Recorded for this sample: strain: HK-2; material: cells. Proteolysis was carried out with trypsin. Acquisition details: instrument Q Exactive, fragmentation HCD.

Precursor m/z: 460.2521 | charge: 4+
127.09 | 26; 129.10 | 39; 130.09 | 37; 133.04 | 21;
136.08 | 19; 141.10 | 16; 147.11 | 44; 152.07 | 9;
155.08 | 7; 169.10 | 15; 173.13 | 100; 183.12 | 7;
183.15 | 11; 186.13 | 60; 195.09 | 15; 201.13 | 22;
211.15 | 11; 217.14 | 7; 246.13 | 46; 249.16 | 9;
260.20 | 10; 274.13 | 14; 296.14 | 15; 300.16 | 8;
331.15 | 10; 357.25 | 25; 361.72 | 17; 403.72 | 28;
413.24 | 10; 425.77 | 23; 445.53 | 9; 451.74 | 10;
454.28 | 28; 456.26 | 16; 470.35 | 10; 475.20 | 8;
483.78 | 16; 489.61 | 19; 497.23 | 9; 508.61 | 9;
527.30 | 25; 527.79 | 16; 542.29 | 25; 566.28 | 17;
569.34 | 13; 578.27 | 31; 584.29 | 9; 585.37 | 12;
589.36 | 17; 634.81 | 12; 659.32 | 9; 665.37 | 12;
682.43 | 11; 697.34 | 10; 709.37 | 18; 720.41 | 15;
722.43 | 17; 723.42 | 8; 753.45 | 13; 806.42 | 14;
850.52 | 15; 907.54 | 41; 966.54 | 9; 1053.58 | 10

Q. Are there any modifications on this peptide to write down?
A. No, nothing to report.

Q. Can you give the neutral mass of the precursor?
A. Subtract 1.00728 from the m/z and multiply the result by 4: 1836.979 Da.

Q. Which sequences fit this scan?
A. {"NVTGHYISPFHDIPLK": 0.99}

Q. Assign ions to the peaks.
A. y1 at 147.11; y2 at 260.20; y3 at 357.25; y4 at 470.35; y5 at 585.37; y6 at 722.43; y6++ at 361.72; y8 at 966.54; y8++ at 483.78; y9 at 1053.58; y9++ at 527.30; y11++ at 665.37; y12+++ at 489.61; y13+++ at 508.61; y14+++ at 542.29; y1-H2O at 129.10; y1-NH3 at 130.09; a2 at 186.13; int(TGH) at 296.14; Y immonium at 136.08

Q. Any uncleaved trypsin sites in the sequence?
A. None were missed.

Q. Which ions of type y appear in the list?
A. y1, y2, y3, y4, y5, y6, y8, y9, y11, y12, y13 and y14.